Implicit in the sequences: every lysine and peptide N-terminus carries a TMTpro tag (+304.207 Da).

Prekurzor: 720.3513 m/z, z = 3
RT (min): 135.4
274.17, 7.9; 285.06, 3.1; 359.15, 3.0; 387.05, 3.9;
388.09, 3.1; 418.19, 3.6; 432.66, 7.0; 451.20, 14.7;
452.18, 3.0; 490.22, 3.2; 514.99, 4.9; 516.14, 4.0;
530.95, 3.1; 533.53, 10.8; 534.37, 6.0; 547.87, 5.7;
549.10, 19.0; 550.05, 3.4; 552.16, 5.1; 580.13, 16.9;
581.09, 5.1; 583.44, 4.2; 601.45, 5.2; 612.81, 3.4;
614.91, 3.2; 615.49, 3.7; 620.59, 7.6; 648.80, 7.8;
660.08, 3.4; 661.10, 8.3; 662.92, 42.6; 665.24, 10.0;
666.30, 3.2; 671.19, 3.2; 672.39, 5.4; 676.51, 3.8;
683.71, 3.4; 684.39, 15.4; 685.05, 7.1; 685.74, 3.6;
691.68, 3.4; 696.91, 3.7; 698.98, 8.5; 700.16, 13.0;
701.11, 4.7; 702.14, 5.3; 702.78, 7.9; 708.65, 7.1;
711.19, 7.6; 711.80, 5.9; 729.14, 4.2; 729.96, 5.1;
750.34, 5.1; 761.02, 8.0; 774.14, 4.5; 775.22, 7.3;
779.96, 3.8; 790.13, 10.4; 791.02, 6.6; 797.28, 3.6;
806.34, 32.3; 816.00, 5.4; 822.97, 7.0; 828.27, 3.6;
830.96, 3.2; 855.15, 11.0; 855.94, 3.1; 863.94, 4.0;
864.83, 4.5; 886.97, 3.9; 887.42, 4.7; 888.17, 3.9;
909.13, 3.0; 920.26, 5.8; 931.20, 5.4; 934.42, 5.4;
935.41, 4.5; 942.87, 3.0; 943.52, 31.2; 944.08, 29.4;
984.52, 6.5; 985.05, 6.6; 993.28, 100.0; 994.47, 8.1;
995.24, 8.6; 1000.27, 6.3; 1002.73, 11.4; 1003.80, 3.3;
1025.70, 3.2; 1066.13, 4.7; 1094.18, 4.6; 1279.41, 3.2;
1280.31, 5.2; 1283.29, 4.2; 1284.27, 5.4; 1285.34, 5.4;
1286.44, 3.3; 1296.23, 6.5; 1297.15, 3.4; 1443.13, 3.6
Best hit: GWLEEM(+15.99)YNDGEQLVR, 0.90
Theoretical neutral mass: 2158.0326 Da
Precursor error: -0.2 ppm
Share of listed intensity explained: 33%
Order taken from the database: G1-W2, Y7-E11
Peak annotations:
387.05,y3
514.99,y4
620.59,y10²⁺
806.34,y13²⁺
661.10,b3
790.13,b4
533.53,b6²⁺
943.52,b13²⁺
993.28,b14²⁺
662.92,b8-H2O²⁺
791.02,b4+i

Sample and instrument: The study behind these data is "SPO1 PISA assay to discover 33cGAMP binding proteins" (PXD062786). Species of origin: Bacillus phage SPO1. Conditions of this sample: material: phage-infected cell lysate; extract: soluble protein after heat treatment (PISA); multiplexed conditions: buffer control, 3′3′-cGAMP 200 µM, 3′3′-cGG 200 µM; heat gradient 48–58 °C. enzyme=trypsin. Precursors were fragmented using CID; instrument: Orbitrap Eclipse. Fragment masses are of low resolution, good to about 0.5 m/z.